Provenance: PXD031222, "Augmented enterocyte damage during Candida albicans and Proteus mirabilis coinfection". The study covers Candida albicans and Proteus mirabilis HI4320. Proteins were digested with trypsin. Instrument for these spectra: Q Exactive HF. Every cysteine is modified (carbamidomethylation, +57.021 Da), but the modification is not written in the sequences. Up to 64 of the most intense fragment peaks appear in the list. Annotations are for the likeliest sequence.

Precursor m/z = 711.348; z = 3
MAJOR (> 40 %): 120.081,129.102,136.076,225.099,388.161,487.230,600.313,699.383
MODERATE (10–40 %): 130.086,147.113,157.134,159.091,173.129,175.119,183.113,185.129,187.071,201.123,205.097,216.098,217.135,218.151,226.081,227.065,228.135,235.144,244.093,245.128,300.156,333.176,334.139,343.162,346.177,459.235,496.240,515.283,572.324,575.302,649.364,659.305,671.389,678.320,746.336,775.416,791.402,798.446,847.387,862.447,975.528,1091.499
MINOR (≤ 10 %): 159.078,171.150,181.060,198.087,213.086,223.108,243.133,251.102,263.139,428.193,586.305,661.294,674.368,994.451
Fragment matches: 147.113: y1, 218.151: y2, 333.176: y3, 496.240: y4, 659.305: y5, 746.336: y6, 847.387: y7, 994.451: y8, 1091.499: y9, 225.099: b2, 388.161: b3, 487.230: b4, 600.313: b5, 699.383: b6, 798.446: b7, 129.102: y1-H2O, 130.086: y1-NH3, 201.123: y2-NH3, 459.235: a4, 671.389: a6, 159.078: int DA-CO, 187.071: int DA, 213.086: int DP, 216.098: int QD-CO, 217.135: int PF-CO, 223.108: int SY-CO, 228.135: int VQ, 235.144: int YV-CO, 244.093: int QD, 245.128: int PF, 251.102: int SY, 263.139: int YV, 343.162: int VQD, 346.177: int PFT, 120.081: Imm-F, 136.076: Imm-Y
Candidates, best first:
#1 SHYVIVVQDPFTSYYDAK (0.99)
Modified residues: none | Theoretical neutral mass: 2131.0262 Da | Explained intensity: 70% | Cleavages seen: 15 of 17 | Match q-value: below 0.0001 | Source protein: D-2-hydroxyglutarate dehydrogenase (PMI1419, B4EX54) | Protein positions: 786-803 | Protein's organism: Proteus mirabilis | Observed mass: 2131.022 Da | Residues whose order the peaks leave open: S1-H2, Q8-D9